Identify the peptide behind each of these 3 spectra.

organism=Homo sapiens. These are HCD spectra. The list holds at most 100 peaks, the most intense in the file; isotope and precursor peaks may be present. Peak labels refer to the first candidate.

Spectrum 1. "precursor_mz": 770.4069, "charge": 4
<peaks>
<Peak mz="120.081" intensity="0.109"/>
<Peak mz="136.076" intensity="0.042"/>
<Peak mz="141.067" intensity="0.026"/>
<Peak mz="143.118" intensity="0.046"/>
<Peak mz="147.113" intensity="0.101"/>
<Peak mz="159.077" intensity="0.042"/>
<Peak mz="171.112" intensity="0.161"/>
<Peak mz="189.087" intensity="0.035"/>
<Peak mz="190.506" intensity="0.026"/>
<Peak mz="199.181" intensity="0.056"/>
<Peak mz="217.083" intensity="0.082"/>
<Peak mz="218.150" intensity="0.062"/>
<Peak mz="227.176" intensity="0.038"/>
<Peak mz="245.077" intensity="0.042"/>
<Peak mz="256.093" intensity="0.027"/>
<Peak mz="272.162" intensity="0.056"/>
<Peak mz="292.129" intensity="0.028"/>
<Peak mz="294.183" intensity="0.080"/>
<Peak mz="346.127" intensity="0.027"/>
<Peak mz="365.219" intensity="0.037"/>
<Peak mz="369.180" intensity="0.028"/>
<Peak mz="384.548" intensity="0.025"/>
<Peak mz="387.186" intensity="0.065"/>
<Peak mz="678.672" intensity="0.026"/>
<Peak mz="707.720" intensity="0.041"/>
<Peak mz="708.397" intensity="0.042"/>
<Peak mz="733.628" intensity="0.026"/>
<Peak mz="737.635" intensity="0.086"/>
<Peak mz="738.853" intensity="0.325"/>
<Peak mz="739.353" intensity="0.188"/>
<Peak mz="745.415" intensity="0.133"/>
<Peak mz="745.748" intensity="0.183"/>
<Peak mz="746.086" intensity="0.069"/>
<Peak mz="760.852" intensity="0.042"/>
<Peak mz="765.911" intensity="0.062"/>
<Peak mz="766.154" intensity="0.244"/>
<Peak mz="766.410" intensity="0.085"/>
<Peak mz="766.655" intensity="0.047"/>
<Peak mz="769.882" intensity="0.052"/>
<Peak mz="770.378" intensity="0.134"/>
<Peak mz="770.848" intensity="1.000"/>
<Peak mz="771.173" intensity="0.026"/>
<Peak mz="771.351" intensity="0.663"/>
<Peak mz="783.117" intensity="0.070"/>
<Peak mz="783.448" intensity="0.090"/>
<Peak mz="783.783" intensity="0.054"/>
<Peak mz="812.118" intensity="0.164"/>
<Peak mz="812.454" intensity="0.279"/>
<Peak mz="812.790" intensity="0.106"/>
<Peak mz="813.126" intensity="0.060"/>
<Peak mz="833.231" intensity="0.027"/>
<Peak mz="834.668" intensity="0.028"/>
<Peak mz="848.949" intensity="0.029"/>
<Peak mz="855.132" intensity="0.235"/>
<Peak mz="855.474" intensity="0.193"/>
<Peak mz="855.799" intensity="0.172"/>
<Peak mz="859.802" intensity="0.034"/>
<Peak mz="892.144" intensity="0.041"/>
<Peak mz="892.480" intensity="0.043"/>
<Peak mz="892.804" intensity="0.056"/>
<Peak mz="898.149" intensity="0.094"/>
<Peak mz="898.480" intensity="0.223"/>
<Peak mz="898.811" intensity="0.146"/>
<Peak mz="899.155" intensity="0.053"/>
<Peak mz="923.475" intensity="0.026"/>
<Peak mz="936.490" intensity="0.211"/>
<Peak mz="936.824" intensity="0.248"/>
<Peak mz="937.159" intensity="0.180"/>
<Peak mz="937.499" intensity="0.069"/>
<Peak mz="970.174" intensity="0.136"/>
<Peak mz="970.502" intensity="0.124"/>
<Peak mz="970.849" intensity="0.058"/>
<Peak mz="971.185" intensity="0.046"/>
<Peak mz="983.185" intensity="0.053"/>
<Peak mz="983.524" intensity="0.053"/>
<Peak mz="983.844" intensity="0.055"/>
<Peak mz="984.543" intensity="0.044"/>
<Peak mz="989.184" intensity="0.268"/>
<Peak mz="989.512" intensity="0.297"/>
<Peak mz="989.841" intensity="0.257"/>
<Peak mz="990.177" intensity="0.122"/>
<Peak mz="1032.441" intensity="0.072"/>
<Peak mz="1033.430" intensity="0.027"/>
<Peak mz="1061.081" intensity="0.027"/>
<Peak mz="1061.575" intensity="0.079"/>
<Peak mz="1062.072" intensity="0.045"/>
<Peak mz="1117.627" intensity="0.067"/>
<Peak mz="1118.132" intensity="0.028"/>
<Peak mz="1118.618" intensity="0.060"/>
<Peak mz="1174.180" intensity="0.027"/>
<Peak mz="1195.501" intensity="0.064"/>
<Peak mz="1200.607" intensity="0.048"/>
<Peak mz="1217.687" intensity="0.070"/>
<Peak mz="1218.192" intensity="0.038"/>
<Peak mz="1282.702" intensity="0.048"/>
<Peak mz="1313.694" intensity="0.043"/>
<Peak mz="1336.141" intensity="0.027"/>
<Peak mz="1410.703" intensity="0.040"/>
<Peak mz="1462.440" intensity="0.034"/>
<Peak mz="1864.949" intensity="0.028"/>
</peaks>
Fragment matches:
147.113  y1 +K
294.183  y2 +F
365.219  y3 +A
1061.081  y19++
707.720  y19+++
1117.627  y20++ +L
745.415  y20+++
1174.180  y21++ +I
783.117  y21+++
1217.687  y22++ +S
812.118  y22+++
855.132  y23+++ +E
898.149  y24+++ +E
936.490  y25+++ +D
970.174  y26+++ +T
989.184  y27+++ +G
171.112  b2 +LG
272.162  b3 +T
387.186  b4 +D
369.180  b4-H2O
143.118  a2
765.911  precursor-H2O++++
766.154  precursor-NH3++++
141.067  internal-GT-H2O
159.077  internal-GT
189.087  internal-TS
199.181  internal-IL-CO
217.083  internal-TD
227.176  internal-IL
245.077  internal-DE
346.127  internal-TDE
120.081  Imm-F
745.748  y20+++ iso1
746.086  y20+++ iso2
766.410  precursor-NH3++++ iso1
766.655  precursor-NH3++++ iso2
783.448  y21+++ iso1
783.783  y21+++ iso2
812.454  y22+++ iso1
812.790  y22+++ iso2
813.126  y22+++ iso3
855.474  y23+++ iso1
898.480  y24+++ iso1
898.811  y24+++ iso2
936.824  y25+++ iso1
937.159  y25+++ iso2
937.499  y25+++ iso3
970.502  y26+++ iso1
989.512  y27+++ iso1
989.841  y27+++ iso2
990.177  y27+++ iso3
1118.132  y20++ iso1
1218.192  y22++ iso1
Peptide candidates:
#1 LGTDEESILTLLTSRSNAQRQEISAAFK (0.90)
Mods: none; Chemical formula: C131H220N38O47; Explained intensity: 58%; Bond coverage: 12 of 27; From protein: Annexin A5 (ANXA5, P08758); Measured neutral mass: 3077.598 Da

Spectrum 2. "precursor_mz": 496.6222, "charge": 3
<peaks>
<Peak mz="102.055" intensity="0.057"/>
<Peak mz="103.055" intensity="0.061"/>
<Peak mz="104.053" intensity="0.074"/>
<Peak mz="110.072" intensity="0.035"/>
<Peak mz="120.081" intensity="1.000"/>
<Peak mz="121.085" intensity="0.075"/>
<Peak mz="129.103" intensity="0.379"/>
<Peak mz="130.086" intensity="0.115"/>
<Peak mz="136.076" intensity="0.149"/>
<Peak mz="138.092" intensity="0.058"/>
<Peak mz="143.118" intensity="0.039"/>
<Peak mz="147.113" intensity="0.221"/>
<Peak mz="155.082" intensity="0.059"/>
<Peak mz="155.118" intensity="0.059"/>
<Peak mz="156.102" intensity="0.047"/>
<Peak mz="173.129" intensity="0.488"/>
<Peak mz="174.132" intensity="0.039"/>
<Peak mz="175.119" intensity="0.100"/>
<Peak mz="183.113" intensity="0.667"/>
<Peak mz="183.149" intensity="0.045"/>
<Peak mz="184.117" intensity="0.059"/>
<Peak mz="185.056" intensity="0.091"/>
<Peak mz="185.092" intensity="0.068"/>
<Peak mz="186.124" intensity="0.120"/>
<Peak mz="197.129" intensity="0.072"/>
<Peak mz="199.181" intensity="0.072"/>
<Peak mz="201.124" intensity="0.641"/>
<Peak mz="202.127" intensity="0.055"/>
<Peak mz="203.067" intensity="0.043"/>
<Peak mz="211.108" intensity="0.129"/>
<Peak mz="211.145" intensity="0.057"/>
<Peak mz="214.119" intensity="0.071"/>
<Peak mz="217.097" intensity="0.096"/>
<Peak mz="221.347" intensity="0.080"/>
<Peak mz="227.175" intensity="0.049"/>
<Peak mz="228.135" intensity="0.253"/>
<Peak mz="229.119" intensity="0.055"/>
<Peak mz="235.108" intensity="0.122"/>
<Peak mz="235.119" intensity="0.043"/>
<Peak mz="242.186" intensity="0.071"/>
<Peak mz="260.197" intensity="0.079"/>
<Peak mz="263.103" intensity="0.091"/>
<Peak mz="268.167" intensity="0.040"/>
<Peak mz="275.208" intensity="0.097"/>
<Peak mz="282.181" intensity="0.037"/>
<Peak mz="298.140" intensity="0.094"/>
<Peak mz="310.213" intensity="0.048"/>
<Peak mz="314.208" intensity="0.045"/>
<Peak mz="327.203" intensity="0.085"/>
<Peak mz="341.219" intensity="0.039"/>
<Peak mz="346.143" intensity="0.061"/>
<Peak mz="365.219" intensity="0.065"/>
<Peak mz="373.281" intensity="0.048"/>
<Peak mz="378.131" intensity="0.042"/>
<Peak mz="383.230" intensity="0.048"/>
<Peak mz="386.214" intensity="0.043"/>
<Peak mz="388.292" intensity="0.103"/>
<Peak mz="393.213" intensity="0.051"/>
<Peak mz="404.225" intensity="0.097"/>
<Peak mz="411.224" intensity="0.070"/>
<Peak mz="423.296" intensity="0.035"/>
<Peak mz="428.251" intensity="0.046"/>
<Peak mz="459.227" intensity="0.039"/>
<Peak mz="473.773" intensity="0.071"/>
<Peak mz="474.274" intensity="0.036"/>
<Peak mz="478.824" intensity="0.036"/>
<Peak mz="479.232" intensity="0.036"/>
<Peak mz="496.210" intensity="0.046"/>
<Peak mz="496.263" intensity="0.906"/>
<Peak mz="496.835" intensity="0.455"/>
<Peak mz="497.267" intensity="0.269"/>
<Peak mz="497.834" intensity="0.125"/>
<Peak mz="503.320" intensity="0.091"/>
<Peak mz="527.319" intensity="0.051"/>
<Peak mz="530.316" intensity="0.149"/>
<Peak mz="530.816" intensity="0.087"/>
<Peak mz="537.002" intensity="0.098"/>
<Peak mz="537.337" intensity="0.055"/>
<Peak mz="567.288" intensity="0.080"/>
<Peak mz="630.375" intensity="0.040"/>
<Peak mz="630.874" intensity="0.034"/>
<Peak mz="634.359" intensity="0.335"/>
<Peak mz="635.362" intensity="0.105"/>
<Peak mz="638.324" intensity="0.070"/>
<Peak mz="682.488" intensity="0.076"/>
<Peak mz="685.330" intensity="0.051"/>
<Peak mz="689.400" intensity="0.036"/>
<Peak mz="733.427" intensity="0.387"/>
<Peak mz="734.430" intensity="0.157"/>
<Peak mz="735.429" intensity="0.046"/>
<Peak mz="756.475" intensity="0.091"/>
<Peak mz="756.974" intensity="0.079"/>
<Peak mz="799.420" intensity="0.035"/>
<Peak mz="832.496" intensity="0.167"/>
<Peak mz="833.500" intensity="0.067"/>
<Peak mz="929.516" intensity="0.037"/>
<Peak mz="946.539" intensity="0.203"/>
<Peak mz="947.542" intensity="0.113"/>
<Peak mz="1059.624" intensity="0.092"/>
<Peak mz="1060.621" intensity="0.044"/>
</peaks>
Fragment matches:
147.113  y1 +K
275.208  y2 +K
388.292  y3 +L
503.320  y4 +D
634.359  y5 +M
733.427  y6 +V
832.496  y7 +V
946.539  y8 +N
473.773  y8++
1059.624  y9 +L
530.316  y9++
630.375  y11++ +SL
229.119  b2 +Q[Deamidated]V
129.103  y1-H2O
130.086  y1-NH3
929.516  y8-NH3
211.108  b2-H2O
298.140  b3-H2O
411.224  b4-H2O
102.055  a1
201.124  a2
314.208  internal-SLL
327.203  internal-LNV
341.219  internal-LLN
346.143  internal-VMD
428.251  internal-SLLN
459.227  internal-VMDL
104.053  Imm-M
202.127  a2 iso1
474.274  y8++ iso1
530.816  y9++ iso1
630.874  y11++ iso1
635.362  y5 iso1
734.430  y6 iso1
735.429  y6 iso2
833.500  y7 iso1
947.542  y8 iso1
1060.621  y9 iso1
Peptide candidates:
#1 Q[Deamidated]VSLLNVVMDLKK (0.99)
Mods: deamidation on Q1; Chemical formula: C66H118N16O20S; Explained intensity: 38%; Bond coverage: 10 of 12; From protein: Chromodomain-helicase-DNA-binding protein 4 (CHD4, Q14839); Measured neutral mass: 1486.845 Da

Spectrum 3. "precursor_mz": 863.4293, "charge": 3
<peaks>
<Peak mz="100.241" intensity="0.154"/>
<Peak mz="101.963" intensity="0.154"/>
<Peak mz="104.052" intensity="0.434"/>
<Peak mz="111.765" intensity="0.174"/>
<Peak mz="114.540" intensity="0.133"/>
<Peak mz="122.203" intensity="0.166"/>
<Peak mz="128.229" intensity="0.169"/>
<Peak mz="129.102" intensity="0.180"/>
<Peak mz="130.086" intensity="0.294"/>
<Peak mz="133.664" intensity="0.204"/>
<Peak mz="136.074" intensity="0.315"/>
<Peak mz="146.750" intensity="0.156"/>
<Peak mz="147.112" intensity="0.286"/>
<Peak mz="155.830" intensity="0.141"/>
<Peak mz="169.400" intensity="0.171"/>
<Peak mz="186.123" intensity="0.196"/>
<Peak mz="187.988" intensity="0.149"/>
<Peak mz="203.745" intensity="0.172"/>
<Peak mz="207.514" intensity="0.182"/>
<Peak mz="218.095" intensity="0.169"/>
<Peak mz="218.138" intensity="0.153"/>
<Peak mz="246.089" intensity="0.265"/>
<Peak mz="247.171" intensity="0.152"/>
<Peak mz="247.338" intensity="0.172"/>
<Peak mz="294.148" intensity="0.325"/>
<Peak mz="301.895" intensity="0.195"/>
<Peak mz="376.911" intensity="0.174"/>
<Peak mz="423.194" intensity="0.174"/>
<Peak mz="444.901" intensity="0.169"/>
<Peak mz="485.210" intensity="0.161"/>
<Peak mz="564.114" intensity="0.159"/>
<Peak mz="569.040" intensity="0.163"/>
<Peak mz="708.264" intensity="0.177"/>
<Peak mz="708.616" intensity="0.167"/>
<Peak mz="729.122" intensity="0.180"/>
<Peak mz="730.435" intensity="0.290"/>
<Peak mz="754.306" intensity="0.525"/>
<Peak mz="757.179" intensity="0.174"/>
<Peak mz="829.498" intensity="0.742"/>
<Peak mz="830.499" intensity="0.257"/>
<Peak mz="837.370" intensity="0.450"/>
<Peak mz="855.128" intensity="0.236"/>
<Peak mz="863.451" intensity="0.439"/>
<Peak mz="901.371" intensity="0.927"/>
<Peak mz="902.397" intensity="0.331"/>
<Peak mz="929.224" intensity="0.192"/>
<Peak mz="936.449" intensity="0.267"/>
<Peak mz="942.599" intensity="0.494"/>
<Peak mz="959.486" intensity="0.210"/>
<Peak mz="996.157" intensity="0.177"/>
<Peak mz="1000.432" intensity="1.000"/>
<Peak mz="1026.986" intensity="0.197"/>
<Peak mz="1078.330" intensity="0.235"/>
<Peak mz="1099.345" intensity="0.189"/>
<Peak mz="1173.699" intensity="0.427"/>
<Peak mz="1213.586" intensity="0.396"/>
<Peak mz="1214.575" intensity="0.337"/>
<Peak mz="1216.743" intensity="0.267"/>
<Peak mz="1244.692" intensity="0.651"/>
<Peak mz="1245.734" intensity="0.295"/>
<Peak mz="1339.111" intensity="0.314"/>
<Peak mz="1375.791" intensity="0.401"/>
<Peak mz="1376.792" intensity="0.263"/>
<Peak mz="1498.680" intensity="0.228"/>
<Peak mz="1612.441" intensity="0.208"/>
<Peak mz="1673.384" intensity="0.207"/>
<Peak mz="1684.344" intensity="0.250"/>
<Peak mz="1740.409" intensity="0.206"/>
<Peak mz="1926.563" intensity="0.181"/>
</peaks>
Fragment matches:
147.112  y1 +K
294.148  y2 +M[Oxidation]
423.194  y3 +E
754.306  y6 +SED
901.371  y7 +F
1000.432  y8 +V
730.435  b6
829.498  b7 +V
942.599  b8 +L
1244.692  b12
129.102  y1-H2O
130.086  y1-NH3
837.370  y7-CH4SO
104.052  Imm-M
136.074  Imm-Y
830.499  b7 iso1
Peptide candidates:
#1 LLRPSYVLSGSAMNVVFSEDEM[Oxidation]K (0.90)
Mods: oxidation on M22; Chemical formula: C113H182N28O37S2; Explained intensity: 39%; Bond coverage: 10 of 22; From protein: Carbamoyl-phosphate synthase [ammonia], mitochondrial (CPS1, P31327); Measured neutral mass: 2587.266 Da